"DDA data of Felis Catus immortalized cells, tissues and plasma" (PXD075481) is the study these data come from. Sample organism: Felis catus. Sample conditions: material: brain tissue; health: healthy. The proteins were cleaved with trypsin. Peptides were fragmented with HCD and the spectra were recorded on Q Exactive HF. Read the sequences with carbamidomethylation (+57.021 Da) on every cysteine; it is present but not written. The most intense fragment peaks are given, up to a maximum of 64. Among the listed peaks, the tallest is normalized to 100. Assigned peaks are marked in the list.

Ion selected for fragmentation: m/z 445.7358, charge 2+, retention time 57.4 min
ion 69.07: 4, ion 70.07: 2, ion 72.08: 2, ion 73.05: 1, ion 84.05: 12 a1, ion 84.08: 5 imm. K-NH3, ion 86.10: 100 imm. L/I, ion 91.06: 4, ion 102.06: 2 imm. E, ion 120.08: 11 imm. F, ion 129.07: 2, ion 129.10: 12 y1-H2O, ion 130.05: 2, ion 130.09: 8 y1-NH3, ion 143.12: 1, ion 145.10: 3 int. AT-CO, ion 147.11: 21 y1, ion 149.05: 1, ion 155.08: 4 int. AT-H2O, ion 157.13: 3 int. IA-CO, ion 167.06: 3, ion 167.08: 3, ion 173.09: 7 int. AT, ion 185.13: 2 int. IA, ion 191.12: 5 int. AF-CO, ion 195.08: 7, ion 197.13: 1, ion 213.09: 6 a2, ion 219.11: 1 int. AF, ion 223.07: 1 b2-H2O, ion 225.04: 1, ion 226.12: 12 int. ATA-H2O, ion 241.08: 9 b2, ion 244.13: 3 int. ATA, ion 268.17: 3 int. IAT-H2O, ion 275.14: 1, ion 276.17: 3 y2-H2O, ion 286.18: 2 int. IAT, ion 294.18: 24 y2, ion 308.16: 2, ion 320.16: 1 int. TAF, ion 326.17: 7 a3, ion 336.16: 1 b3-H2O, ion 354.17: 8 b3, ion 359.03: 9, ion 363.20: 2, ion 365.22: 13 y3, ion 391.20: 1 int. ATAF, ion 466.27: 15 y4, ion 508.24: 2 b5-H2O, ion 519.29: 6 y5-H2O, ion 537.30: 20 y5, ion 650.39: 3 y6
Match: (pyro)-QEIATAFK (confidence 99%)
Molecular formula: C41H63N9O13
Theoretical neutral mass: 889.4545 Da
Mass error: +2.8 ppm
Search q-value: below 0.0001